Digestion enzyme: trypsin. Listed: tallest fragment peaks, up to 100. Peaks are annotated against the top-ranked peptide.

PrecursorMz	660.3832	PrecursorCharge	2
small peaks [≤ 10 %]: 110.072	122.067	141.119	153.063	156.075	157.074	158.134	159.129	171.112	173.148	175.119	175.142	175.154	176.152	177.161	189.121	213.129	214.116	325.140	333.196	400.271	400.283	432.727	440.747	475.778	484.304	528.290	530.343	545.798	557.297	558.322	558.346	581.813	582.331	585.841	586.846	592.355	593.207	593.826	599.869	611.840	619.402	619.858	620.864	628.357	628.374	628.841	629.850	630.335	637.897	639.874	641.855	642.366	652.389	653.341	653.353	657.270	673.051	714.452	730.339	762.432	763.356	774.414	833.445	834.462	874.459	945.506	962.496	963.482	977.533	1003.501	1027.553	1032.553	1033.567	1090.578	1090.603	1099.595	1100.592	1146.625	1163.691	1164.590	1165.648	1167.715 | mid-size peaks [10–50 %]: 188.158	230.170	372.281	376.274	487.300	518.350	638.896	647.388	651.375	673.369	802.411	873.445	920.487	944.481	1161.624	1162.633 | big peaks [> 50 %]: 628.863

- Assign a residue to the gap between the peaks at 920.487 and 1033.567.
  They sit 113.080 apart, and that matches leucine or isoleucine (L/I) (residue mass 113.084).

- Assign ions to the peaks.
  y1+: 376.274
y3+: 518.350
y4+: 647.388
y6+: 833.445
y7+: 920.487
y8+: 1033.567
b2+: 400.271
b3+: 487.300
b4+: 558.346
b5+: 673.369
b6+: 802.411
b7+: 873.445
b8+: 944.481
a2+: 372.281
a4+: 530.343
a6+: 774.414
parent-H2O++: 651.375
intact tag: 230.170

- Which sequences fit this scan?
  (+229.16)-GLSADEAAK(+229.16) [99%]